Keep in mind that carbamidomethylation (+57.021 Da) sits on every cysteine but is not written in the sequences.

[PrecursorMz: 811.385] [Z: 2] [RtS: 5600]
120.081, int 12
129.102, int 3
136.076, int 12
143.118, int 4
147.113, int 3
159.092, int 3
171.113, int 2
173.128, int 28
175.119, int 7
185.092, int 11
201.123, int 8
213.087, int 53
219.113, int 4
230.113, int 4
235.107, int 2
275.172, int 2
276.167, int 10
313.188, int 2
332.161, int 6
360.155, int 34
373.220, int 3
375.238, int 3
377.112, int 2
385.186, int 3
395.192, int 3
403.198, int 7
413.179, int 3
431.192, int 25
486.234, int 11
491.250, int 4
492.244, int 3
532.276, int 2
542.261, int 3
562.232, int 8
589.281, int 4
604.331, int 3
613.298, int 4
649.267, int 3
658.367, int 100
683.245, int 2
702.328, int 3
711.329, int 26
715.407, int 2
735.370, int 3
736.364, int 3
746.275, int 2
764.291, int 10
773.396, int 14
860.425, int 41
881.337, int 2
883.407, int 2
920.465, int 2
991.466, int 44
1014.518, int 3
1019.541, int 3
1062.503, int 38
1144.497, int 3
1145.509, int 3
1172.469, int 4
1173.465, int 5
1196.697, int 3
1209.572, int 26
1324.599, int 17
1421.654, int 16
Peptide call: SLPDFAMSDPWVTR
ID confidence: confident
Chemical formula: C73H108N18O22S; Measured neutral mass: 1620.755 Da
Peak annotations: 175.119 [y1]; 276.167 [y2]; 375.238 [y3]; 658.367 [y5]; 773.396 [y6]; 860.425 [y7]; 991.466 [y8]; 1062.503 [y9]; 1209.572 [y10]; 1324.599 [y11]; 1421.654 [y12]; 711.329 [y12^2]; 201.123 [b2]; 702.328 [y12-H2O^2]; 395.192 [b4-H2O]; 542.261 [b5-H2O]; 613.298 [b6-H2O]; 173.128 [a2]; 185.092 [internal PD-CO]; 213.087 [internal PD]; 219.113 [internal FA]; 360.155 [internal PDF]; 431.192 [internal PDFA]; 562.232 [internal PDFAM]; 649.267 [internal PDFAMS]; 120.081 [Imm-F]; 159.092 [Imm-W]
Probably co-isolated: TPHDEWDYAGINFM[+15.9949]MLSEQK, 3+, precursor 810.02. Ions: 147.113 [y1]; 275.172 [y2]; 491.250 [y4]; 604.331 [y5]; 735.370 [y6]; 881.337 [b7]; 1172.469 [b10]

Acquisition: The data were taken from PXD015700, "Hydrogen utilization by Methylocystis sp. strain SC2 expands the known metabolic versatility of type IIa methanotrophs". The biological material was derived from Methylocystis hydrogenophila. Experimental condition: strain: SC2; material: cells. Proteins were subjected to digestion with trypsin. The spectra were recorded on Q Exactive.